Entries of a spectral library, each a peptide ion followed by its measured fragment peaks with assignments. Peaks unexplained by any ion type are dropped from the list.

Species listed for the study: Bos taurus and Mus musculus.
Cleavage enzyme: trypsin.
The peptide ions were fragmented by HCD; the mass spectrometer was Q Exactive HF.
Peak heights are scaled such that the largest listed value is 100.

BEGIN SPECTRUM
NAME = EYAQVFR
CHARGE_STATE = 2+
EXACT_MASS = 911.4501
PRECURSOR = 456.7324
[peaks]
72.0813,23 "imm(V)"; 84.0447,21 "imm(E-H2O)"
101.0713,23 "imm(Q)"; 102.0553,16 "a1"
112.0870,6 "imm(R-NH3)"; 120.0811,30 "imm(F)"
136.0757,96 "imm(Y)"; 157.1079,6 "y1-H2O"
158.0919,14 "y1-NH3"; 175.1189,92 "y1"
200.1029,58 "internal AQ"; 200.1374,8 "internal QV-CO"
207.1137,7 "internal YA-CO"; 228.1335,5 "internal QV"
235.1057,4 "internal YA"; 265.1180,100 "a2"
275.1028,21 "b2-H2O"; 293.1132,13 "b2"
299.1714,10 "internal AQV"; 305.1612,34 "y2-NH3"
322.1874,84 "y2"; 346.1396,24 "b3-H2O"
363.1679,12 "internal YAQ"; 404.2267,10 "y3-NH3"
421.2557,92 "y3"; 531.3026,7 "y4-H2O"
532.2869,36 "y4-NH3"; 549.3137,52 "y4"
603.3237,16 "y5-NH3"; 620.3526,97 "y5"
783.4169,4 "y6"
END SPECTRUM
Confidence: very strong, 99%

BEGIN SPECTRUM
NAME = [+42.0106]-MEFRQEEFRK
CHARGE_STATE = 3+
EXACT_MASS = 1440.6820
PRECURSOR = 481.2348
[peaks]
102.0553,24 "imm(E)"; 104.0533,67 "imm(M)"
112.0874,4 "imm(R-NH3)"; 120.0811,20 "imm(F)"
129.1028,14 "y1-H2O"; 130.0866,8 "y1-NH3"
146.0636,80 "a1"; 147.1129,12 "y1"
174.0586,38 "b1"; 281.1616,5 "y4-H2O^2+"
303.2109,5 "y2"; 304.1754,3 "internal FR"
415.2063,7 "internal EFR-H2O"; 433.2164,12 "internal EFR"
450.2825,29 "y3"; 488.2526,6 "y7-NH3^2+"
496.7670,7 "y7^2+"; 570.3021,65 "y8^2+"
625.8187,25 "y9-H2O^2+"; 626.3110,32 "y9-NH3^2+"
634.8229,100 "y9^2+"; 836.4202,9 "y6"
END SPECTRUM
Confidence: very strong, 99%

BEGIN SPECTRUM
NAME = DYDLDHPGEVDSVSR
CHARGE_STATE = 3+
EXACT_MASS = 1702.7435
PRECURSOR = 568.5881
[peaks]
136.0757,33 "imm(Y)"; 158.0921,5 "y1-NH3"
159.1132,4 "internal SV-CO"; 175.1190,11 "y1"
187.1077,6 "internal SV"; 225.0994,7 "internal DH-CO"
245.1231,5 "y2-NH3"; 251.1027,100 "a2"
253.0926,14 "internal DH"; 262.1523,7 "y2"
279.0990,7 "b2"; 366.1747,5 "internal LDH"
448.2528,21 "y4"; 473.2318,7 "y9^2+"
481.2031,12 "internal DLDH"; 563.2780,13 "y5"
662.3476,7 "y6"; 713.3299,12 "y13^2+"
848.4075,12 "y8"; 945.4636,68 "y9"
END SPECTRUM
Confidence: very strong, 99%

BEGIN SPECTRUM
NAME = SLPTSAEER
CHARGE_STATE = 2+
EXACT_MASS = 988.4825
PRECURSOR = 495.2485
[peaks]
70.0657,70 "imm(P)"; 74.0605,4 "imm(T)"
84.0450,11 "imm(E-H2O)"; 86.0969,100 "imm(L/I)"
102.0552,8 "imm(E)"; 158.0923,4 "y1-NH3"
173.1285,62 "a2"; 175.1186,24 "y1"
183.1128,5 "b2-H2O"; 201.1238,23 "b2"
304.1612,13 "y2"; 381.2104,4 "b4-H2O"
395.1907,35 "y7^2+"; 486.2528,4 "b5"
504.2417,5 "y4"; 591.2734,39 "y5"
674.3081,4 "y6-H2O"; 692.3207,32 "y6"
789.3769,28 "y7"
END SPECTRUM
Confidence: very strong, 99%